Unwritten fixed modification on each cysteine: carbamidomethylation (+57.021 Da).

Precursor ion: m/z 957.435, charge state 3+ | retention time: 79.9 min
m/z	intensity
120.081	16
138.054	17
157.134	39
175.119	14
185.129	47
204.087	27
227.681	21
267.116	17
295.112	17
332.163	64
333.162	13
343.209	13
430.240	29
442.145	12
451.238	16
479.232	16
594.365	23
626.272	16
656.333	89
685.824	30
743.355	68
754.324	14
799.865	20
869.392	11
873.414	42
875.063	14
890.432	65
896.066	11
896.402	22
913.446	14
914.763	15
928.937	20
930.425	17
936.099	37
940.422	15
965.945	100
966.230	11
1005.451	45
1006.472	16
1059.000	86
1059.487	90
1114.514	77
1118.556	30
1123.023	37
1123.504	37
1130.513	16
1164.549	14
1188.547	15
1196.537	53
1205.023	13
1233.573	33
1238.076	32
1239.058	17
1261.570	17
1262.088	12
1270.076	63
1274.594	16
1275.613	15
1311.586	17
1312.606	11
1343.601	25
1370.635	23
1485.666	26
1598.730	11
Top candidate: ALM[Oxidation]FM[Oxidation]QWGQFIDHDLDFSPESPAR
Estimated probability: 99%
Modifications: oxidation on M3 and oxidation on M5
Matched intensity: 76%
Bond coverage: 19 of 23
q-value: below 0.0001
Source protein: Eosinophil peroxidase (EPX, P11678)
Residues: 221-244
Taxon: Homo sapiens
Precursor neutral mass: 2869.283 Da
Fragment matches:
mz,ion
120.081,imm F
157.134,a2
175.119,y1
185.129,b2
267.116,internal M[Oxidation]F-CO
295.112,internal M[Oxidation]F
332.163,b3
343.209,y3
430.240,y4
442.145,internal M[Oxidation]FM[Oxidation]
451.238,a4
479.232,b4
626.272,b5
656.333,y6
685.824,y12++
743.355,y7
754.324,b6
799.865,y14++
873.414,y15++
890.432,y8
896.066,y22+++
896.402,y22+++ iso1
928.937,y16-NH3++
936.099,prec-CH4SO+++
940.422,b7
965.945,y17++
1005.451,y9
1059.000,y18++
1114.514,y19-NH3++
1118.556,y10
1123.023,y19++
1196.537,y20++
1233.573,y11
1238.076,y21-CH4SO++
1261.570,y21-NH3++
1270.076,y21++
1311.586,y22-CH4SO++
1343.601,y22++
1370.635,y12
1485.666,y13
1598.730,y14

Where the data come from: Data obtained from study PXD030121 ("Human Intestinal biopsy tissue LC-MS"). The sample derives from Homo sapiens. Experimental condition: material: colon biopsy tissue; clinical group: severe ulcerative colitis; treatment: none (no infliximab history). Digest: trypsin. Instrument = Orbitrap Exploris 480; fragmentation = HCD.